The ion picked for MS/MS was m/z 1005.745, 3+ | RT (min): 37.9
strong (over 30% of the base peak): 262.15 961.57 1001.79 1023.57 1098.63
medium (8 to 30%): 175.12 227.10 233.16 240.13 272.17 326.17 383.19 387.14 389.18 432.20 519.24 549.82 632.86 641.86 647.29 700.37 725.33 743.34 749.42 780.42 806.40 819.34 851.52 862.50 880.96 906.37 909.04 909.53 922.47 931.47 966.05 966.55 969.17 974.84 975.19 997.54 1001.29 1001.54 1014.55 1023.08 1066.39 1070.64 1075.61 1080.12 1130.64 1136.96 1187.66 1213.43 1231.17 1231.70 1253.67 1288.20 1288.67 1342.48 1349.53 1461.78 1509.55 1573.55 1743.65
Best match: ASVC(cam)PEVPEGVFGIC(cam)AEM(ox)C(cam)SGDQSC(cam)PR
Chance of being right: 90%
Calculated mass: 3014.2337 Da; Explained intensity: 27%; Cleavages seen: 13 of 26
Fragment annotation: y1 175.12; y2 272.17; y3 432.20; y4 519.24; y5 647.29; y7 819.34; y8 906.37; y9 1066.39; y10 1213.43; y11 1342.48; y13 1573.55; y15 1743.65; y20^2 1136.96; b7 743.34; y12-64 1349.53; y13-64 1509.55; b3-18 240.13; b7-18 725.33; PEV internal 326.17; VPEG internal 383.19; C(cam)PE internal 387.14

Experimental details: Sampled organism(s): Mustela nigripes. Experimental condition: material: semen (pooled by diet group); method: C18 nanoLC 60 min, Orbitrap Exploris 480, data-dependent acquisition. enzyme=trypsin.